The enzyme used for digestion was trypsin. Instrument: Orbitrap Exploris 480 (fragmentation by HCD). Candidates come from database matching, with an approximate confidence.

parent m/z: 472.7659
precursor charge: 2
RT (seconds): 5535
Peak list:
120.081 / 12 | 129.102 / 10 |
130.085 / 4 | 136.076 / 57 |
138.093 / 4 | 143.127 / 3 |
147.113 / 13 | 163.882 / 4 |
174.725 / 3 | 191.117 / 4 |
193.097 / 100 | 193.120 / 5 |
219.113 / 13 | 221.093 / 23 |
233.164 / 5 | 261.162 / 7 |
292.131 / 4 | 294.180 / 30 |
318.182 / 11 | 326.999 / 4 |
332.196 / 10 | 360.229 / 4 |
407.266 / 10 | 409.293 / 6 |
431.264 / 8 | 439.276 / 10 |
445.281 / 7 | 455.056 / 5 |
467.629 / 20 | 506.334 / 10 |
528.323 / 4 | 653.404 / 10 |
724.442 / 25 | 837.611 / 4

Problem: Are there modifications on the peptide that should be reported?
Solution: No, none.

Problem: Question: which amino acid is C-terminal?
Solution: Residue: lysine (K).

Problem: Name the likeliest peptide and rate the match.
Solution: GYAFVLFK, probability 99%

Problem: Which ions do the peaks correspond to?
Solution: 120.08 is F immonium | 129.10 is y1-H2O | 130.09 is y1-NH3 | 136.08 is Y immonium | 147.11 is y1 | 191.12 is internal AF-CO | 193.10 is a2 | 219.11 is internal AF | 221.09 is b2 | 233.16 is internal LF-CO | 261.16 is internal LF | 292.13 is b3 | 294.18 is y2 | 318.18 is internal AFV | 360.23 is internal FVL | 407.27 is y3 | 431.26 is internal AFVL | 506.33 is y4 | 653.40 is y5 | 724.44 is y6

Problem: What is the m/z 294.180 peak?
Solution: That's y2 at m/z 294.180, in other words the last 2 residues (FK), charge 1+.

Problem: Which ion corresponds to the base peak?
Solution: You are looking at a2 at m/z 193.097, which corresponds to the first 2 residues (GY), charge 1+, minus CO.